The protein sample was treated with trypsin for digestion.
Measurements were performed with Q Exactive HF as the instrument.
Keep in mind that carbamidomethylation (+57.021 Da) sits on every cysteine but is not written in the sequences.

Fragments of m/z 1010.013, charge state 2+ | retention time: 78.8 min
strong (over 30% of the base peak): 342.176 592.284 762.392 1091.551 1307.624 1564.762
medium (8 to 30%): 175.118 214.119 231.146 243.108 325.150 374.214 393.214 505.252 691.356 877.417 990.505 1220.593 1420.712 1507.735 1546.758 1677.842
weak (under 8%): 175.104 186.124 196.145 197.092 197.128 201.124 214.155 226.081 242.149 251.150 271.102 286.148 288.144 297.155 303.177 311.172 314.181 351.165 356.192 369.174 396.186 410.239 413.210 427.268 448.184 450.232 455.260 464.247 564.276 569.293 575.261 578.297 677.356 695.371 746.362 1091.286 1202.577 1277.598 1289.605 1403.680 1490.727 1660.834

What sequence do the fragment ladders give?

A precursor at m/z 1010.013 with charge 2+ means a neutral mass of 2018.011 Da.

y ladder (C-terminus first), start = water + proton (19.018):
y1 175.118: +156.100 = R
y2 303.177: +128.059 = Q
y3 374.214: +71.037 = A
y4 505.252: +131.038 = M
y5 592.284: +87.032 = S
y6 691.356: +99.072 = V
y7 762.392: +71.036 = A
y8 877.417: +115.025 = D
y9 990.505: +113.088 = L/I
y10 1091.551: +101.046 = T
y11 1220.593: +129.042 = E
y12 1307.624: +87.031 = S
y13 1420.712: +113.088 = L/I
y14 1507.735: +87.023 = S
y15 1564.762: +57.027 = G
y16 1677.842: +113.080 = L/I
Mass difference, last y ion to MH+: 341.18 = an unassigned stretch

The b ions, taken from the N-terminus, build up from a proton (1.007):
b2 214.119: +213.112 = a gap, perhaps G + R, or N + V
b3 342.176: +128.057 = Q
b4 455.260: +113.084 = L/I

That gives [gap 213.112]QLGSLSETLDAVSMAQR; these steps do not settle the rest. L is written for L/I.

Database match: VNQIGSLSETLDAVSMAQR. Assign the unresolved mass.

Gap 213.112 -> VN (213.111)
Its calculated mass is 2018.010 Da, and the precursor gives 2018.011.

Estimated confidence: confident, 99%
Explained peaks: 175.118 -> y1+, 186.124 -> a2+, 197.092 -> b2-NH3+, 201.124 -> int. SL, 214.119 -> b2+, 214.155 -> int. QI-CO, 242.149 -> int. QI, 243.108 -> int. NQ, 286.148 -> y2-NH3+, 303.177 -> y2+, 314.181 -> a3+, 325.150 -> b3-NH3+, 342.176 -> b3+, 356.192 -> int. NQI, 374.214 -> y3+, 427.268 -> a4+, 455.260 -> b4+, 505.252 -> y4+, 575.261 -> y5-NH3+, 592.284 -> y5+, 691.356 -> y6+, 695.371 -> b7-NH3+, 762.392 -> y7+, 877.417 -> y8+, 990.505 -> y9+, 1091.551 -> y10+, 1202.577 -> y11-H2O+, 1220.593 -> y11+, 1289.605 -> y12-H2O+, 1307.624 -> y12+, 1403.680 -> y13-NH3+, 1420.712 -> y13+, 1490.727 -> y14-NH3+, 1507.735 -> y14+, 1546.758 -> y15-H2O+, 1564.762 -> y15+, 1660.834 -> y16-NH3+, 1677.842 -> y16+